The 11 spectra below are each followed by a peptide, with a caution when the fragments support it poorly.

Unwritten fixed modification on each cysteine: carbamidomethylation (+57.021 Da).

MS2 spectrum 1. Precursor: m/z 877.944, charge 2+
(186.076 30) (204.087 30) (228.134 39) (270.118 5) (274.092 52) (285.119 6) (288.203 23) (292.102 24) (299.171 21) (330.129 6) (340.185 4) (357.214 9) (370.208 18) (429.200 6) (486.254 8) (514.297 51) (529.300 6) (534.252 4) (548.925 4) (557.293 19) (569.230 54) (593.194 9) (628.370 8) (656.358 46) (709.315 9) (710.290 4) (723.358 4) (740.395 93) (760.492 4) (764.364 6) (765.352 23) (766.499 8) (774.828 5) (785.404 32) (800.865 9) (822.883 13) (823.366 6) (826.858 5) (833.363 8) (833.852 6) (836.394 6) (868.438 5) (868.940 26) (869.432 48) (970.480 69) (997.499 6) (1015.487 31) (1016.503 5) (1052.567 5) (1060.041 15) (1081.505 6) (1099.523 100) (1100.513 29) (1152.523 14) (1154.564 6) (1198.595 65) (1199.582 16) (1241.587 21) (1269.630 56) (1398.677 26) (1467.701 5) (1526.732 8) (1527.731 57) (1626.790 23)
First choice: KVEQ(deam)AVETEPEPELR
Confidence in the match: near certain
Next best: n/a
Formula: C75H123N19O29; Matched intensity: 63%; From protein: Apolipoprotein E (APOE, P02649); Residues: 19-33
Peak identities: 288.20 y_2, 514.30 y_4, 740.40 y_6, 869.43 y_7, 970.48 y_8, 1099.52 y_9, 1198.60 y_10, 1269.63 y_11, 1398.68 y_12, 1527.73 y_13, 764.36 y_13^2+, 1626.79 y_14, 357.21 b_3, 486.25 b_4, 557.29 b_5, 656.36 b_6, 785.40 b_7, 1015.49 b_9, 1241.59 b_11, 1467.70 b_13, 723.36 y_6-NH3, 1081.51 y_9-H2O, 340.19 b_3-NH3, 868.44 b_8-H2O, 997.50 b_9-H2O, 529.30 a_5, 628.37 a_6, 868.94 precursor-H2O^2+, 330.13 int. EQ(deam)A, 429.20 int. VEQ(deam)A

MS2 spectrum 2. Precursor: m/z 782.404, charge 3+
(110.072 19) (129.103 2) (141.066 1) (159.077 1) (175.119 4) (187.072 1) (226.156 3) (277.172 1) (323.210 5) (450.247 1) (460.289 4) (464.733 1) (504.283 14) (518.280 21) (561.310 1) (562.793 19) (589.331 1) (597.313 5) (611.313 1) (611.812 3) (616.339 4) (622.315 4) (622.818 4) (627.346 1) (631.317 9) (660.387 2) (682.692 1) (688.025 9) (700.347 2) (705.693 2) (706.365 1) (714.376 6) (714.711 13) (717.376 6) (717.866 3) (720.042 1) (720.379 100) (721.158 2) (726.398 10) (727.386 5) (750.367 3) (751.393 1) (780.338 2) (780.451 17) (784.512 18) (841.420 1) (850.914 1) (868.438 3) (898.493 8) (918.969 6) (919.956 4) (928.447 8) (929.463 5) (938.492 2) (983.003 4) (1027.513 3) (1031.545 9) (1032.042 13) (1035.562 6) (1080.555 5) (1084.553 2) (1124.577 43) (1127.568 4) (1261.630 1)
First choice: ADPPKTHVTHHPVSDHEATLR
Confidence in the match: near certain
Next best: n/a
Formula: C101H157N33O32; Matched intensity: 63%
Peak identities: 175.12 y_1, 460.29 y_4, 589.33 y_5, 726.40 y_6, 841.42 y_7, 928.45 y_8, 464.73 y_8^2+, 1027.51 y_9, 1124.58 y_10, 562.79 y_10^2+, 1261.63 y_11, 631.32 y_11^2+, 750.37 y_13^2+, 868.44 y_15^2+, 918.97 y_16^2+, 983.00 y_17^2+, 1031.55 y_18^2+, 688.03 y_18^3+, 720.38 y_19^3+, 187.07 b_2, 1084.55 b_10, 611.31 b_11^2+, 622.32 y_11-H2O^2+, 159.08 a_2, 323.21 int. PPK, 660.39 int. PPKTHV, 110.07 H immonium, 622.82 y_11-H2O^2+ isotope, 1032.04 y_18^2+ isotope

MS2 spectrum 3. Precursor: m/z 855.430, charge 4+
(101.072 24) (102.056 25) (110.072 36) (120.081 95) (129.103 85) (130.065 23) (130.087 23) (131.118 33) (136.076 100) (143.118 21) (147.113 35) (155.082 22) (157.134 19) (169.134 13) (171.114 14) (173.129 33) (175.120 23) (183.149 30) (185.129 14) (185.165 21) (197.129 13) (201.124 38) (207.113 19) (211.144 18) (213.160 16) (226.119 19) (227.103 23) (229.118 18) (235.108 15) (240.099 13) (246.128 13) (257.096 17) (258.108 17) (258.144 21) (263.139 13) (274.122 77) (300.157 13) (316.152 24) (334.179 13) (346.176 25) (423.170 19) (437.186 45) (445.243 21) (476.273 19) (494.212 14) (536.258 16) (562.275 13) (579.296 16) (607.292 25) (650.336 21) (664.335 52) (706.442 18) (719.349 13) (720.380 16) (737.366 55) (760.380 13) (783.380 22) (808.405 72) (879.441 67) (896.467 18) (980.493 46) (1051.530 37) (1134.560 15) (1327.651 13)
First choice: VRDIKEKLCYVALDFEQEMATAASSSSLEK
Confidence in the match: very likely
Next best: n/a
Formula: C147H240N38O51S2; Matched intensity: 47%
Peak identities: 147.11 y_1, 476.27 y_4, 650.34 y_6, 737.37 y_7, 808.41 y_8, 879.44 y_9, 980.49 y_10, 1051.53 y_11, 129.10 y_1-H2O, 130.09 y_1-NH3, 258.14 y_2-H2O, 120.08 b_2-NH3^2+, 300.16 int. ALD, 334.18 int. YVA, 423.17 int. CYV, 437.19 int. LCY, 536.26 int. LCYV, 101.07 Q immonium, 102.06 E immonium, 136.08 Y immonium

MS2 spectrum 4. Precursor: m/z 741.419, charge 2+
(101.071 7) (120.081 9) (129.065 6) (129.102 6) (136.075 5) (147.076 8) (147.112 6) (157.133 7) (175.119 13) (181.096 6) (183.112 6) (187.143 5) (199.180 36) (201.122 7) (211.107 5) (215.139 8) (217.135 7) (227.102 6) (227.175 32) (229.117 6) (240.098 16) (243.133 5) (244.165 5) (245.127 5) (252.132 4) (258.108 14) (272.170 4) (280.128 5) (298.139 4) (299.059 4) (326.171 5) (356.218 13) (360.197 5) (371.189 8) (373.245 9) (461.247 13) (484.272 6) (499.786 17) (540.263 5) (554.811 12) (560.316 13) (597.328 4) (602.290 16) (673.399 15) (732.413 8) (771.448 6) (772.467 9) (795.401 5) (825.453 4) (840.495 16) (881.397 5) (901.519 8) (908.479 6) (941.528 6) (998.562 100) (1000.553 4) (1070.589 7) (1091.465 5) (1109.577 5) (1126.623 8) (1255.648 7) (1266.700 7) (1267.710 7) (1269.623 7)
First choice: LLEQPEVLVTGAGR
Confidence in the match: near certain
Next best: n/a
Formula: C65H112N18O21; Matched intensity: 64%; From protein: Rab3 GTPase-activating protein catalytic subunit (RAB3GAP1, Q15042); Residues: 874-887
Peak identities: 175.12 y_1, 360.20 y_4, 461.25 y_5, 560.32 y_6, 673.40 y_7, 772.47 y_8, 901.52 y_9, 998.56 y_10, 499.79 y_10^2+, 1126.62 y_11, 227.18 b_2, 356.22 b_3, 484.27 b_4, 554.81 y_11-H2O^2+, 199.18 a_2, 732.41 precursor-H2O^2+, 129.07 int. GA, 183.11 int. VT-H2O, 201.12 int. VT, 211.11 int. EV-H2O, 215.14 int. LE-CO, 227.10 int. PE, 229.12 int. EV, 240.10 int. EQ-H2O, 243.13 int. LE, 258.11 int. EQ, 326.17 int. PEV, 371.19 int. LEQ, 101.07 Q immonium

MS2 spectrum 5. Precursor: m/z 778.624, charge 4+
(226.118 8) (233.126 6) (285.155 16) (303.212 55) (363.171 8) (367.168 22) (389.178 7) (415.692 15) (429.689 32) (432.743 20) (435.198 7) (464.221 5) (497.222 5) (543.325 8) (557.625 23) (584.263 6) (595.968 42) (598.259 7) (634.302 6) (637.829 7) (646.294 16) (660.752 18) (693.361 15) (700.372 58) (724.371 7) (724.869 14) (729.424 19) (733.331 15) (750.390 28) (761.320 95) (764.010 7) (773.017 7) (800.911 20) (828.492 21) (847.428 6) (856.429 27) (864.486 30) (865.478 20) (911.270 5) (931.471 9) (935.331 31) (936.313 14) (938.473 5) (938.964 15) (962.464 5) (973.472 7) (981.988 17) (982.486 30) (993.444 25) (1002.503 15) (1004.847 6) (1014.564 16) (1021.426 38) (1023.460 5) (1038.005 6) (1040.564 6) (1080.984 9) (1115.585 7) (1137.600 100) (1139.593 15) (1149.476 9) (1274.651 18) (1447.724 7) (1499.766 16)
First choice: DYRYYPYQSFQTPQHPSFLFQDKR
Confidence in the match: near certain
Next best: n/a
Formula: C146H199N37O40; Matched intensity: 52%; From protein: Galectin-3-binding protein (LGALS3BP, Q08380); Residues: 452-475
Peak identities: 303.21 y_2, 693.36 y_5, 1137.60 y_9, 1274.65 y_10, 637.83 y_10^2+, 1499.77 y_12, 750.39 y_12^2+, 800.91 y_13^2+, 938.47 y_15^2+, 981.99 y_16^2+, 435.20 b_3, 598.26 b_4, 761.32 b_5, 429.69 b_6^2+, 1021.43 b_7, 856.43 y_14-NH3^2+, 973.47 y_16-NH3^2+, 733.33 a_5, 993.44 a_7, 226.12 int. PQ, 389.18 int. PYQ, 464.22 int. TPQH, 646.29 int. YRYY, 982.49 y_16^2+ isotope

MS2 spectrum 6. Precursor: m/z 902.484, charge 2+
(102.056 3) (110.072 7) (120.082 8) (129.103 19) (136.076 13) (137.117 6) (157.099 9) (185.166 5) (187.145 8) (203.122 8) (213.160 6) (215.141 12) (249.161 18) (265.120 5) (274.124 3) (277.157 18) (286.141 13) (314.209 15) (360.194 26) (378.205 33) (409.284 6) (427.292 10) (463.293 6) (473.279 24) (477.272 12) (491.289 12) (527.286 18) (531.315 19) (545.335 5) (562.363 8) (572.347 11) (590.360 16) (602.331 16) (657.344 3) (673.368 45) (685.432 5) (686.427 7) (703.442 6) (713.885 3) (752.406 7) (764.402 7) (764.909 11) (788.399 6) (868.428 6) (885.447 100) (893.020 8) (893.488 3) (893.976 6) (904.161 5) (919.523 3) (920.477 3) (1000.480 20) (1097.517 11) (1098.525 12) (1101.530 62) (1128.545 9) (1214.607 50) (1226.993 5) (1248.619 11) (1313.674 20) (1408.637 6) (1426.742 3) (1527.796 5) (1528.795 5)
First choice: LYTLVLTDPDAPSRKD
Confidence in the match: near certain
Next best: n/a
Formula: C80H130N20O27; Matched intensity: 76%; From protein: Phosphatidylethanolamine-binding protein 1 (PEBP1, P30086); Residues: 63-78
Peak identities: 602.33 y_5, 673.37 y_6, 788.40 y_7, 885.45 y_8, 1000.48 y_9, 1101.53 y_10, 1214.61 y_11, 1313.67 y_12, 657.34 y_12^2+, 1426.74 y_13, 713.89 y_13^2+, 1527.80 y_14, 764.40 y_14^2+, 277.16 b_2, 378.21 b_3, 491.29 b_4, 590.36 b_5, 703.44 b_6, 919.52 b_8, 868.43 y_8-NH3, 360.19 b_3-H2O, 473.28 b_4-H2O, 572.35 b_5-H2O, 685.43 b_6-H2O, 249.16 a_2, 463.29 a_4, 562.36 a_5, 893.49 precursor-H2O^2+, 893.98 precursor-NH3^2+, 185.17 int. LV-CO, 187.15 int. TL-CO, 213.16 int. LV, 215.14 int. TL, 265.12 int. YT, 314.21 int. TLV, 427.29 int. TLVL, 477.27 int. YTLV, 136.08 Y immonium, 764.91 y_14^2+ isotope, 1528.80 y_14 isotope

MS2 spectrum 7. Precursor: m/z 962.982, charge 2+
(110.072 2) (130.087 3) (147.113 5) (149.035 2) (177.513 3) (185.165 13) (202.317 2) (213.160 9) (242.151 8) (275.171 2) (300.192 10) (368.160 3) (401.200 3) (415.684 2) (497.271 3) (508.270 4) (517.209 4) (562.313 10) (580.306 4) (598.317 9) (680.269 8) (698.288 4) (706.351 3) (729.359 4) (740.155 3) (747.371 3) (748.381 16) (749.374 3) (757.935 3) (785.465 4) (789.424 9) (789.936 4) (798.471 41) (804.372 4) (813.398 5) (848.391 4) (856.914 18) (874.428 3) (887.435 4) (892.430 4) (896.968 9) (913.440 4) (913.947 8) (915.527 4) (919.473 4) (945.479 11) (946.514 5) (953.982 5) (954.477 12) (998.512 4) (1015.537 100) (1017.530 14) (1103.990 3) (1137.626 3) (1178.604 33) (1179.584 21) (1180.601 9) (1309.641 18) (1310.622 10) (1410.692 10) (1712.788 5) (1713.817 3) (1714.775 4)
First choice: VLSGGTTMYPGIADRMQK
Confidence in the match: near certain
Next best: n/a
Formula: C82H137N23O26S2; Matched intensity: 59%
Peak identities: 147.11 y_1, 275.17 y_2, 562.31 y_4, 748.38 y_6, 1015.54 y_9, 508.27 y_9^2+, 1178.60 y_10, 1309.64 y_11, 1410.69 y_12, 813.40 y_15^2+, 1712.79 y_16, 856.91 y_16^2+, 913.44 y_17^2+, 213.16 b_2, 300.19 b_3, 747.37 b_8, 130.09 y_1-NH3, 998.51 y_9-NH3, 848.39 y_16-NH3^2+, 497.27 b_6-H2O, 598.32 b_7-H2O, 729.36 b_8-H2O, 892.43 b_9-H2O, 185.17 a_2, 953.98 precursor-H2O^2+, 954.48 precursor-NH3^2+, 242.15 int. GIA

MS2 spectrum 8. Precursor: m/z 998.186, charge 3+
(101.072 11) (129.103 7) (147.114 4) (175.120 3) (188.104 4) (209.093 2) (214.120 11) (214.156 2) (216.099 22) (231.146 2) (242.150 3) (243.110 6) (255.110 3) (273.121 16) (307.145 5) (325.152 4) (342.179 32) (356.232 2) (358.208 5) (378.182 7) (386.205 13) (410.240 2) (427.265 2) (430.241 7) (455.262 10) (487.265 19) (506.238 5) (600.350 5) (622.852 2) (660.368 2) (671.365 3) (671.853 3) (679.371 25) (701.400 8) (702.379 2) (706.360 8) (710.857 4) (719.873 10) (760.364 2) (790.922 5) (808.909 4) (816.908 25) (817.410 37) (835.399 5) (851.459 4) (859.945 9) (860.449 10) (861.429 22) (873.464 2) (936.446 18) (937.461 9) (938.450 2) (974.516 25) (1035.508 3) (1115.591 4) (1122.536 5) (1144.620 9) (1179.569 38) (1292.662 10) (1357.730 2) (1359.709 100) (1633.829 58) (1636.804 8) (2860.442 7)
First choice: EKKACN(deam)CLLLKVNQIGSVTESIQACK
Confidence in the match: likely
Next best: EKKACNCLLLKVN(deam)QIGSVTESIQACK - long shot
From protein: Beta-enolase (ENO3, P13929); Residues: 333-358
Peak identities (best match): 147.11 y_1, 307.15 y_2, 378.18 y_3, 506.24 y_4, 706.36 y_6, 835.40 y_7, 936.45 y_8, 1035.51 y_9, 1122.54 y_10, 1179.57 y_11, 1292.66 y_12, 710.86 y_13^2+, 1633.83 y_15, 817.41 y_15^2+, 1359.71 b_11, 129.10 y_1-H2O, 808.91 y_15-NH3^2+, 671.37 b_11-H2O^2+, 671.85 b_11-NH3^2+, 214.12 int. VN, 214.16 int. QI-CO, 242.15 int. QI, 243.11 int. NQ, 342.18 int. VNQ, 386.21 int. QIGS, 455.26 int. VNQI, 101.07 Q immonium

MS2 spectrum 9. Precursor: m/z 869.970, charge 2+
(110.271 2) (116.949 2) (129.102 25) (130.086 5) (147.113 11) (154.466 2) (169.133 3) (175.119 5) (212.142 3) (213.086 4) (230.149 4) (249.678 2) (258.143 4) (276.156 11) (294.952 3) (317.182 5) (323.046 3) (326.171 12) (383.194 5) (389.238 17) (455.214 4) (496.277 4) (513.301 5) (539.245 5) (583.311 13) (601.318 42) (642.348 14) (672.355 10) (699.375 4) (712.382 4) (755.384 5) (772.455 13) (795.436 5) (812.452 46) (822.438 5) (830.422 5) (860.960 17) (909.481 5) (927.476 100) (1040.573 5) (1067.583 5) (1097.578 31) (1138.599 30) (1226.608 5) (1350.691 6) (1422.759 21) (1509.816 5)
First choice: KTSPVEGLPGTAPDLEK
Confidence in the match: very likely
Next best: n/a
Formula: C76H127N19O27; Matched intensity: 91%; From protein: Plasma membrane calcium-transporting ATPase 2 (ATP2B2, Q01814); Residues: 61-77
Peak identities: 147.11 y_1, 276.16 y_2, 389.24 y_3, 601.32 y_5, 672.36 y_6, 830.42 y_8, 927.48 y_9, 1040.57 y_10, 1097.58 y_11, 1226.61 y_12, 1422.76 y_14, 755.38 y_15^2+, 230.15 b_2, 317.18 b_3, 513.30 b_5, 642.35 b_6, 699.38 b_7, 812.45 b_8, 1067.58 b_11, 1138.60 b_12, 1350.69 b_14, 129.10 y_1-H2O, 130.09 y_1-NH3, 258.14 y_2-H2O, 583.31 y_5-H2O, 909.48 y_9-H2O, 212.14 b_2-H2O, 496.28 b_5-NH3, 795.44 b_8-NH3, 860.96 precursor-H2O^2+, 213.09 int. PD, 326.17 int. PVE, 383.19 int. PVEG, 455.21 int. PDLE, 539.25 int. PGTAPD

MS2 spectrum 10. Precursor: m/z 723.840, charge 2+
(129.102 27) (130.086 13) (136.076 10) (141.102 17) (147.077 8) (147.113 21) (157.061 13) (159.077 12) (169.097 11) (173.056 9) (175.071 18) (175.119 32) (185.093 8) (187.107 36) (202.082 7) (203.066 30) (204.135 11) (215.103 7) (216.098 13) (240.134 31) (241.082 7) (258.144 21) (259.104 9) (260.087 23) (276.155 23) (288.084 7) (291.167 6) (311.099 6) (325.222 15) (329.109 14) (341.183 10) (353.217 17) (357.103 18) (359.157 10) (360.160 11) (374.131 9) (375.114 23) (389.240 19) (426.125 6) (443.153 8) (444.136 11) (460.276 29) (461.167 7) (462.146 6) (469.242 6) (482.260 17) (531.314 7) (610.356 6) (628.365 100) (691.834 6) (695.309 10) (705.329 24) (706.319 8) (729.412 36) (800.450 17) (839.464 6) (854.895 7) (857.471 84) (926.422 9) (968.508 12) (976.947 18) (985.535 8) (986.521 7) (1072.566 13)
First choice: SDGN(deam)SQGATPAAIEK
Confidence in the match: very likely
Next best: n/a
Formula: C58H95N17O26; Matched intensity: 67%; From protein: Collagen alpha-1(VI) chain (COL6A1, P12109); Residues: 943-957
Peak identities: 147.11 y_1, 276.16 y_2, 389.24 y_3, 460.28 y_4, 531.31 y_5, 628.37 y_6, 729.41 y_7, 800.45 y_8, 857.47 y_9, 985.54 y_10, 1072.57 y_11, 203.07 b_2, 260.09 b_3, 375.11 b_4, 462.15 b_5, 129.10 y_1-H2O, 130.09 y_1-NH3, 258.14 y_2-H2O, 610.36 y_6-H2O, 839.46 y_9-H2O, 968.51 y_10-NH3, 357.10 b_4-H2O, 444.14 b_5-H2O, 175.07 a_2, 141.10 int. PA-CO, 169.10 int. PA, 173.06 int. DG, 216.10 int. SQ, 240.13 int. PAA, 288.08 int. DGN(deam), 341.18 int. ATPA, 353.22 int. PAAI, 482.26 int. PAAIE

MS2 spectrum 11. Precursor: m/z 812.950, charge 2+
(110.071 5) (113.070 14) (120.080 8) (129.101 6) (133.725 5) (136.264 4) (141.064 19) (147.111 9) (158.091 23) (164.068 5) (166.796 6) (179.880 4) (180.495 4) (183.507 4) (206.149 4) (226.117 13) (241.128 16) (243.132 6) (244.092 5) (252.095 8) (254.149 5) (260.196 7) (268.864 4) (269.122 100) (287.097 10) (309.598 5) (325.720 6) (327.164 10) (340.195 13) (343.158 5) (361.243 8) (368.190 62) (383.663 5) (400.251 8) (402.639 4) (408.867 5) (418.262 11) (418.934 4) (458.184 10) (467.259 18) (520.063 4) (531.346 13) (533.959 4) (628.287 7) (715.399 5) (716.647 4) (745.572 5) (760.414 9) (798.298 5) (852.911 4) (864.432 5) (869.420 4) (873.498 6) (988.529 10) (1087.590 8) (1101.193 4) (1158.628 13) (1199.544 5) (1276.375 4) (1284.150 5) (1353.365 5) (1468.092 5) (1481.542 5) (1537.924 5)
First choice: (carb)-PQVVAVDINDLGTIK
Confidence in the match: near certain
Next best: n/a
Formula: C71H121N19O24; Matched intensity: 60%
Peak identities: 147.11 y_1, 260.20 y_2, 361.24 y_3, 418.26 y_4, 531.35 y_5, 760.41 y_7, 873.50 y_8, 988.53 y_9, 1087.59 y_10, 1158.63 y_11, 141.06 b_1, 269.12 b_2, 368.19 b_3, 467.26 b_4, 129.10 y_1-H2O, 400.25 y_4-H2O, 252.10 b_2-NH3, 113.07 a_1, 241.13 a_2, 340.20 a_3, 343.16 int. DIN, 458.18 int. DIND

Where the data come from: Taxonomy: Homo sapiens. Which fragmentation method? HCD.